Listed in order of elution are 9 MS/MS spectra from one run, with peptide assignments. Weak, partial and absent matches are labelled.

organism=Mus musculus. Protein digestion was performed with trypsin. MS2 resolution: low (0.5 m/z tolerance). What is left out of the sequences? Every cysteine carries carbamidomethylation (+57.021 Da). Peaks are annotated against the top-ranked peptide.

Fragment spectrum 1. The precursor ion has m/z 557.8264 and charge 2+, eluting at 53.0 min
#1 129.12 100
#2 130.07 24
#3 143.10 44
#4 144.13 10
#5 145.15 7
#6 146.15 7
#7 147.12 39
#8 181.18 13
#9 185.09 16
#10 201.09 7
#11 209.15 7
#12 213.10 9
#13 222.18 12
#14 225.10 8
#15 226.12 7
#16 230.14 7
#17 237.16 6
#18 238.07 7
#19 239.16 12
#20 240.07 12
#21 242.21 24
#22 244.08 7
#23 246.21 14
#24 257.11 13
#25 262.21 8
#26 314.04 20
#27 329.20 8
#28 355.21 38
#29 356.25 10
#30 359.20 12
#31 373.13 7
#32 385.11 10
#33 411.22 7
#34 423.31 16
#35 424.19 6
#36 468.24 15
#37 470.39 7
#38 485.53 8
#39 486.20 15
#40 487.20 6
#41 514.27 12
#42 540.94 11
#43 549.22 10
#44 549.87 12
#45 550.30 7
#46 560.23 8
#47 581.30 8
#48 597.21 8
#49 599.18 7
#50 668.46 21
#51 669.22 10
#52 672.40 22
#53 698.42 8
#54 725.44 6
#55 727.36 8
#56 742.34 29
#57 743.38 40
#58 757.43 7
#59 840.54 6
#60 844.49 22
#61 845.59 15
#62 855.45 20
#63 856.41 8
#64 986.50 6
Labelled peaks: [(147.12, "y1"), (373.13, "y3"), (986.50, "y8"), (257.11, "b2"), (742.34, "b6"), (855.45, "b7"), (129.12, "y1-18"), (242.21, "y2-18"), (355.21, "y3-18"), (840.54, "y7-18"), (239.16, "b2-18"), (240.07, "b2-17"), (468.24, "b4-17"), (597.21, "b5-17"), (725.44, "b6-17"), (356.25, "y3-18 iso1"), (856.41, "b7 iso1")]
Likeliest peptide: QKEVEQLIK
Conf.: about even, 40%
Other candidates: KN[+0.9840]AAGALDLLK - less likely, 35%
The evidence is split between these peptides.
Observed mass: 1113.638 Da

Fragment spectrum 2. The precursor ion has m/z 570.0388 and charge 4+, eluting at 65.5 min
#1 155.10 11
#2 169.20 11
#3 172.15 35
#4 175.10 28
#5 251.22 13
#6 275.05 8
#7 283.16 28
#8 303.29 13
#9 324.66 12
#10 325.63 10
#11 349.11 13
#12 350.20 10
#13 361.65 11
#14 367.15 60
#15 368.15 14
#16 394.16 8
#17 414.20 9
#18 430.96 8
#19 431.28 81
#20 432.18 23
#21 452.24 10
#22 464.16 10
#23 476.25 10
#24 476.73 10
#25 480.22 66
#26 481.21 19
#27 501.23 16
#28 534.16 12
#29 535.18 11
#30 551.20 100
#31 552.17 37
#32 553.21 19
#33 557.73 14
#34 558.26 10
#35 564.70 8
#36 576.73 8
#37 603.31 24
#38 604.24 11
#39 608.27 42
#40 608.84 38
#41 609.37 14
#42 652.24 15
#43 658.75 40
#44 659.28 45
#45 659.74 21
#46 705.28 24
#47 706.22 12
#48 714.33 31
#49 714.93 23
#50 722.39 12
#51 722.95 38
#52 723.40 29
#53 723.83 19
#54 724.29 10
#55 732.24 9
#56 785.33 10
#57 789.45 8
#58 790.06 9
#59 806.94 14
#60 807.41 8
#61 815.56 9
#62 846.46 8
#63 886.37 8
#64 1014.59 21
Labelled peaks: [(175.10, "y1"), (303.29, "y3"), (431.28, "y4"), (603.31, "y6"), (732.24, "y7"), (501.23, "y9^2"), (557.73, "y10^2"), (608.27, "y11^2"), (658.75, "y12^2"), (722.95, "y13^2"), (815.56, "y15^2"), (576.73, "y16^3"), (367.15, "b3"), (480.22, "b4"), (551.20, "b5"), (324.66, "b6^2"), (705.28, "b7"), (414.20, "y4-17"), (349.11, "b3-18"), (452.24, "a4"), (368.15, "b3 iso1"), (432.18, "y4 iso1"), (552.17, "b5 iso1"), (604.24, "y6 iso1"), (706.22, "b7 iso1")]
Likeliest peptide: DNHLAPGQQTTLRIEGN[+0.9840]QGAR
Conf.: highly likely, 85%
Other candidates: DNHLAPGQQTTLRIEGNQ[+0.9840]GAR - less likely, 10%
The site of the modification is ambiguous.
Observed mass: 2276.126 Da
Order not shown by the fragments: D1-H3, R13-I14, G16-N17, G19-A20

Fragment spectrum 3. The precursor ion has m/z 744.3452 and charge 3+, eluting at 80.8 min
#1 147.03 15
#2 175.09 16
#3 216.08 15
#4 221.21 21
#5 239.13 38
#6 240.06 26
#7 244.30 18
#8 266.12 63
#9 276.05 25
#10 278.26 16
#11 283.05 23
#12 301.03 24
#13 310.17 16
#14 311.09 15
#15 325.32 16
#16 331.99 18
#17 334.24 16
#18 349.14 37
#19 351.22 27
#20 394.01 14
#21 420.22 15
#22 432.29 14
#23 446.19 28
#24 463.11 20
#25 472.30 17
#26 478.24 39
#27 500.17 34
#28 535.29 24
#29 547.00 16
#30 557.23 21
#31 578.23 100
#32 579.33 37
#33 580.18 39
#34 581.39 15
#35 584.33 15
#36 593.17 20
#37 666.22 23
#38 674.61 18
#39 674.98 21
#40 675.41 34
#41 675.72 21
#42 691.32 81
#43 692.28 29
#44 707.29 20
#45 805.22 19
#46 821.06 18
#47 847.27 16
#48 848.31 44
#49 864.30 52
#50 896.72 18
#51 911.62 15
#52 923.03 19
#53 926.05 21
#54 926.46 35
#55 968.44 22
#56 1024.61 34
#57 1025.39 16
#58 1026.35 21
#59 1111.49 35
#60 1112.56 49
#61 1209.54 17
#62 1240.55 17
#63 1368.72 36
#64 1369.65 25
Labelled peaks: [(147.03, "y1"), (278.26, "y2"), (349.14, "y3"), (175.09, "y3^2"), (463.11, "y4"), (578.23, "y5"), (691.32, "y6"), (1024.61, "y9"), (1111.49, "y10"), (500.17, "b4"), (557.23, "b5"), (864.30, "b7"), (446.19, "y4-17"), (675.41, "y12-18^2"), (239.13, "b2-18"), (847.27, "b7-17"), (968.44, "b17-18^2"), (579.33, "y5 iso1"), (692.28, "y6 iso1")]
Likeliest peptide: QKENGCFQQSGYLLN[+0.9840]NAMK
Conf.: more likely than not, 80%
Other candidates: QKENGCFQQSGYLLNN[+0.9840]AMK - less likely, 15%
The site of the modification is ambiguous.
Observed mass: 2230.014 Da

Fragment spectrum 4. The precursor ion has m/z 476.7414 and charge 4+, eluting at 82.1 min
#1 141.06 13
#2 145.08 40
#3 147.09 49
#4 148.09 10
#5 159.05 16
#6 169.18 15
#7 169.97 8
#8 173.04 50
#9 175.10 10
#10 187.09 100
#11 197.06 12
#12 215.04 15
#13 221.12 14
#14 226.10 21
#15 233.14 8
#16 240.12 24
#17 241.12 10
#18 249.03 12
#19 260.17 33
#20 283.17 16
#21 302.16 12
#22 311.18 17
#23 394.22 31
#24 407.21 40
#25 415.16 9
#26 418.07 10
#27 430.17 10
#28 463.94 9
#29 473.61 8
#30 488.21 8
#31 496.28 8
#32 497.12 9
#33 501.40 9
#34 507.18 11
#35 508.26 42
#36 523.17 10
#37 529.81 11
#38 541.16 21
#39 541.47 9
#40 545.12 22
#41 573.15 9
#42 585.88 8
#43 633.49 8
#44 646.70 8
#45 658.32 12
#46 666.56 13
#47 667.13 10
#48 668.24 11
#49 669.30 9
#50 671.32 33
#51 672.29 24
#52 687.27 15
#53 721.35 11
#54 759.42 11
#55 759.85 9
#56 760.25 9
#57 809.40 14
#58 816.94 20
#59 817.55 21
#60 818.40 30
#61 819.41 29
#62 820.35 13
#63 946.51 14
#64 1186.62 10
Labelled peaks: [(147.09, "y1"), (260.17, "y2"), (407.21, "y3"), (508.26, "y4"), (671.32, "y5"), (818.40, "y6"), (946.51, "y7"), (473.61, "y7^2"), (666.56, "y10^2"), (759.42, "y12^2"), (816.94, "y13^2"), (173.04, "b2"), (573.15, "b6"), (1186.62, "y9-17"), (145.08, "a2"), (545.12, "y13^3 or a6")]
Likeliest peptide: GDVN[+0.9840]GEKEQKFYTFLK
Conf.: highly likely, 90%
Other candidates: nothing close
Observed mass: 1902.936 Da
Order not shown by the fragments: G1-D2, G5-E6, K7-Q9

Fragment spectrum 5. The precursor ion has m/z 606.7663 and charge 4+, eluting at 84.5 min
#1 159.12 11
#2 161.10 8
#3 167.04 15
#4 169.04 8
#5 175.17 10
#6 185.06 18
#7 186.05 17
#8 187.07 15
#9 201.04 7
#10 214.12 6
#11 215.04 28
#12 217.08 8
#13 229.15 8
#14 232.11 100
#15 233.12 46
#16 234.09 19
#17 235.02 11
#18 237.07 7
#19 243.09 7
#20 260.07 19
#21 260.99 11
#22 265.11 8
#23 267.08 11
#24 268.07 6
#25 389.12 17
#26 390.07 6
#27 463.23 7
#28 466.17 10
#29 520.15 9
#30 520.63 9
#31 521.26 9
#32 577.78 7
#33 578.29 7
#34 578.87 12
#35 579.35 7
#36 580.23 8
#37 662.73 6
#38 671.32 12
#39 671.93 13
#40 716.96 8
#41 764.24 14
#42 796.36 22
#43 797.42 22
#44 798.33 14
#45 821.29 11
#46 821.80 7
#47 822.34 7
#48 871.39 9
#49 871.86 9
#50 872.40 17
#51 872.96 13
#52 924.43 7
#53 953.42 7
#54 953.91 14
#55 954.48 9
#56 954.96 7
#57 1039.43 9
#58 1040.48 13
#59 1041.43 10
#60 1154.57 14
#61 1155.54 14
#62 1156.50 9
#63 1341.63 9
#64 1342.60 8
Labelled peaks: [(175.17, "y1"), (466.17, "y3"), (796.36, "y6"), (924.43, "y7"), (463.23, "y7^2"), (1039.43, "y8"), (1154.57, "y9"), (577.78, "y9^2"), (821.29, "y13^2"), (871.86, "y14^2"), (953.42, "y15^2"), (260.07, "b2"), (389.12, "b3"), (520.15, "b4"), (243.09, "b2-17"), (232.11, "a2"), (159.12, "W immonium"), (390.07, "b3 iso1")]
Likeliest peptide: CVEMYTDGKWN[+0.9840]DKGCLQYR
Conf.: more likely than not, 75%
Other candidates: CVEMYTDGKWNDKGCLQ[+0.9840]YR - less likely, 15%
The site of the modification is ambiguous.
Observed mass: 2423.036 Da

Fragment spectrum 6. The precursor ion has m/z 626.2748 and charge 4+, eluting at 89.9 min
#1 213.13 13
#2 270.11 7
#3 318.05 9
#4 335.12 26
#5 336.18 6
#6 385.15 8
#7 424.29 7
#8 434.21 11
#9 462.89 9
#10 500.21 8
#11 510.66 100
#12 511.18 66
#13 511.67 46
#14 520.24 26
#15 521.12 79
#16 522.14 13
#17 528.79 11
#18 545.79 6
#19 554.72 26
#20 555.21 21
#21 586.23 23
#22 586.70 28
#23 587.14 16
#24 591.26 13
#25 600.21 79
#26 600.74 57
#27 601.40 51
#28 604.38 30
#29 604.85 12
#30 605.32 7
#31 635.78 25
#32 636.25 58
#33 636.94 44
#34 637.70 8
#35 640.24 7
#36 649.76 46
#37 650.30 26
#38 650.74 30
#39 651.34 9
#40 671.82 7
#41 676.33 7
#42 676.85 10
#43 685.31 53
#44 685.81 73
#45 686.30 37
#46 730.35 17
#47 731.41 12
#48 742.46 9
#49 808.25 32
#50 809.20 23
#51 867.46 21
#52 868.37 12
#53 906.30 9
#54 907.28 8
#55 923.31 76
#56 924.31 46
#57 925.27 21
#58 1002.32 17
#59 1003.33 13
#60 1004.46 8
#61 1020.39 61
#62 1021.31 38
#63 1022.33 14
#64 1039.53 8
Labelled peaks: [(335.12, "y2"), (521.12, "y4"), (636.25, "y5"), (808.25, "y7"), (923.31, "y8"), (1020.39, "y9"), (510.66, "y9^2"), (730.35, "b6"), (867.46, "b7"), (434.21, "b7^2"), (462.89, "b8^2"), (1039.53, "b9"), (520.24, "b9^2"), (600.74, "b10^2"), (649.76, "b11^2"), (685.81, "b12^2"), (318.05, "y2-17"), (906.30, "y8-17"), (1002.32, "y9-18"), (676.33, "b12-18^2"), (522.14, "y4 iso1"), (868.37, "b7 iso1"), (924.31, "y8 iso1"), (1021.31, "y9 iso1")]
Likeliest peptide: ERFPSLHGDCVALPN[+0.9840]GDDGECR
Conf.: highly likely, 90%
Other candidates: nothing close
Observed mass: 2501.070 Da
Order not shown by the fragments: E1-L6, G16-D17, G19-E20, C21-R22

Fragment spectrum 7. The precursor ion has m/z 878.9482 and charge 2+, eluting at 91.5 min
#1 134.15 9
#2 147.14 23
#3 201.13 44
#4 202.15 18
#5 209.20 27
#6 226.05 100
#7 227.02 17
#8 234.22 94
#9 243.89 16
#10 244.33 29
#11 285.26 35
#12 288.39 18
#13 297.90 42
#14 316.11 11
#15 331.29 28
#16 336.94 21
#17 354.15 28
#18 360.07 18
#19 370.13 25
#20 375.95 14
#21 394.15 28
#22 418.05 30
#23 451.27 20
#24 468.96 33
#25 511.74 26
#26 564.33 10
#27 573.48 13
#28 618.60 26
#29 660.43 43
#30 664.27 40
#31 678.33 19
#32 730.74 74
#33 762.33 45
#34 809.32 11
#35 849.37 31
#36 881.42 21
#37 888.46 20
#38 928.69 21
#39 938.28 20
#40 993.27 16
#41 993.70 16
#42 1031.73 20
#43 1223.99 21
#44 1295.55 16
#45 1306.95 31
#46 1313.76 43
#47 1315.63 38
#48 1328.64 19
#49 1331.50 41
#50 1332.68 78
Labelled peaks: [(147.14, "y1"), (234.22, "y2"), (394.15, "y3"), (451.27, "y4"), (564.33, "y5"), (1331.50, "y12"), (730.74, "y13^2"), (201.13, "b2"), (297.90, "b3"), (993.70, "b9"), (1306.95, "b12"), (762.33, "b7-17 or b14^2")]
Likeliest peptide: SLPQPQKVN[+0.9840]SILGCSQ
Conf.: more likely than not, 70%
Other candidates: SLPQPQ[+0.9840]KVNSILGCSQ - less likely, 20%
The site of the modification is ambiguous.
Observed mass: 1755.882 Da

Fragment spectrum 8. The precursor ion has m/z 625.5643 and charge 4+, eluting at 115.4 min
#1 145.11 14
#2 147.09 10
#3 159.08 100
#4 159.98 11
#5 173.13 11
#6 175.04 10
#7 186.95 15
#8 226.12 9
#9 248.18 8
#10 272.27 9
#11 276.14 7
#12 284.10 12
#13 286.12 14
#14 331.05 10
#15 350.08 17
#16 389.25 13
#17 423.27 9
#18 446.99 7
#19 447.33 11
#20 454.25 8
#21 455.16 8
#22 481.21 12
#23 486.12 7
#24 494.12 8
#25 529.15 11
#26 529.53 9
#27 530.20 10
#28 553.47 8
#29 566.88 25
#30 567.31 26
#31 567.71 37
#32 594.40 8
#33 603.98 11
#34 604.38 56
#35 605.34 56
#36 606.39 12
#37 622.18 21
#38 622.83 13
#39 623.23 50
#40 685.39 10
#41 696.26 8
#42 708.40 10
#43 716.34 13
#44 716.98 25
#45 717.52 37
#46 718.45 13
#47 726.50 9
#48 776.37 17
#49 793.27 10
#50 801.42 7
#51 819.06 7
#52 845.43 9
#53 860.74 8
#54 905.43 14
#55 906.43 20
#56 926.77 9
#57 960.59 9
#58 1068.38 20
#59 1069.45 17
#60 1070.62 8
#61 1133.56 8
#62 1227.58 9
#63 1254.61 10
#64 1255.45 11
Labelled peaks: [(175.04, "y1"), (276.14, "y2"), (389.25, "y3"), (604.38, "y5"), (717.52, "y6"), (845.43, "y7"), (423.27, "y7^2"), (960.59, "y8"), (566.88, "y10^2"), (623.23, "y11^2"), (716.34, "y12^2"), (622.18, "b5"), (776.37, "b7"), (905.43, "b8"), (1068.38, "b9"), (1254.61, "b10"), (605.34, "b5-17"), (819.06, "b14-18^2"), (481.21, "a4 or y8^2"), (594.40, "y15^3 or a5"), (159.08, "W immonium"), (606.39, "b5-17 iso1"), (718.45, "y6 iso1"), (1069.45, "b9 iso1")]
Likeliest peptide: KYCGLPGEYWLGN[+0.9840]DKISQLTR
Conf.: highly likely, 95%
Other candidates: nothing close
Observed mass: 2498.228 Da
Order not shown by the fragments: K1-L5, P6-G7, G12-N13, S17-Q18

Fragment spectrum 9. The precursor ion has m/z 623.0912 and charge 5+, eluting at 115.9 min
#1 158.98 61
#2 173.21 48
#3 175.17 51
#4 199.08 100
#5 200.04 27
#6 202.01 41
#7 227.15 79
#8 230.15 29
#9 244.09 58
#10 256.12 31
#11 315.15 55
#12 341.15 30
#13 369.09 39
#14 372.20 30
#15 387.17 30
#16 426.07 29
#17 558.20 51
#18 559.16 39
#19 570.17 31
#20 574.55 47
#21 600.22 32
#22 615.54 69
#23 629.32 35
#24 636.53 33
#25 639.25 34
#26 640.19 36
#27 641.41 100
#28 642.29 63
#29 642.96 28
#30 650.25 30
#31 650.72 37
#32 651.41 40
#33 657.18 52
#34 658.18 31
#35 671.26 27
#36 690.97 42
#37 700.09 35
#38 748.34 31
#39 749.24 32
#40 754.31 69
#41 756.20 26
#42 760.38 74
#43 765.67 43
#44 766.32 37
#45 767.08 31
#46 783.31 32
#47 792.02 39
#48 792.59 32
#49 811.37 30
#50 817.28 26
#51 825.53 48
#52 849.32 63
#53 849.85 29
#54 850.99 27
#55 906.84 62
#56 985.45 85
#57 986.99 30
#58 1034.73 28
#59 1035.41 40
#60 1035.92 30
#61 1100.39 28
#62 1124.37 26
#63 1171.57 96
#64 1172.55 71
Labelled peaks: [(175.17, "y1"), (641.41, "y5"), (754.31, "y6"), (825.53, "y7"), (985.45, "y8"), (1171.57, "y9"), (792.02, "y13^2"), (849.32, "y14^2"), (1035.41, "y18^2"), (244.09, "b2"), (372.20, "b3"), (558.20, "b5"), (817.28, "b7"), (1100.39, "b10"), (639.25, "b6-18"), (756.20, "b14-18^2"), (765.67, "b14^2 or y20^3"), (906.84, "b17^2 or y15^2"), (158.98, "W immonium"), (1172.55, "y9 iso1")]
Likeliest peptide: N[+0.9840]QQEGVCPEGSIDNSPVKWCALSHLER
Conf.: highly likely, 85%
Other candidates: NQ[+0.9840]QEGVCPEGSIDNSPVKWCALSHLER - less likely, 15%
The site of the modification is ambiguous.
Observed mass: 3110.420 Da
Order not shown by the fragments: N1-Q2, E4-G5, V6-C7, P8-E9, S11-D13, S15-K18, S23-E26